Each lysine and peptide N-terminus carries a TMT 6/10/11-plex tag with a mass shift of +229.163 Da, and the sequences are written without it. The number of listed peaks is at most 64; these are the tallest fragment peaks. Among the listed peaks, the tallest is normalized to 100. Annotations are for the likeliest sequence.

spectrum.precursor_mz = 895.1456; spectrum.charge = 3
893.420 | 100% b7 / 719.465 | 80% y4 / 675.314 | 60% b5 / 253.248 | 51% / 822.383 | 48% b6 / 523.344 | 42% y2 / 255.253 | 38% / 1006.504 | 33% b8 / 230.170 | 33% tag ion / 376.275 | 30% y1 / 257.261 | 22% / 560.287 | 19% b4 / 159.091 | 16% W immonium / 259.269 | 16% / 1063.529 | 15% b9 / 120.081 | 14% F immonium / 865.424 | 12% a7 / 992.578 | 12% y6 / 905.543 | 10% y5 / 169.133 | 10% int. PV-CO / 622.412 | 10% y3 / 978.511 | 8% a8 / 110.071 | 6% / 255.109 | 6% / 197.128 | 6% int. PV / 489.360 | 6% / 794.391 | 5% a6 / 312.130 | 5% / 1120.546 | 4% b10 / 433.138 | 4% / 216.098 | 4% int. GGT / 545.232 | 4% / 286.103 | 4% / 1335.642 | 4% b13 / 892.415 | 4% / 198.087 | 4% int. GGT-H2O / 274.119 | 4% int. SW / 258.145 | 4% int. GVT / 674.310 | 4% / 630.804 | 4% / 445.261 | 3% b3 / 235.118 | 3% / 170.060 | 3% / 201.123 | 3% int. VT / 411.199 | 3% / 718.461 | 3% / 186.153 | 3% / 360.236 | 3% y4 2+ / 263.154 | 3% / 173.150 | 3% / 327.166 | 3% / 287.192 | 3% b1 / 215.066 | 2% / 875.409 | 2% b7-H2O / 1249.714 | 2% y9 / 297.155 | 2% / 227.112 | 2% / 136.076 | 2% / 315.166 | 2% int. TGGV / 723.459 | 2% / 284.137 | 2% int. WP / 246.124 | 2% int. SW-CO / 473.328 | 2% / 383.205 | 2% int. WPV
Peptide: GSADDFAIGGTGGVTGVSWPVFK, 0.99
Theoretical neutral mass: 2682.4059 Da
Explained intensity: 74%
Cleavages seen: 17 of 22
Protein: Eukaryotic translation initiation factor 3 subunit B (KIW84_051174, A0A9D4WLU4)
Location: 303-325
Taxon: Pisum sativum

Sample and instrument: The origin of the sample is Lathyrus oleraceus subsp. oleraceus. Digestion: trypsin. The instrument used was Q Exactive.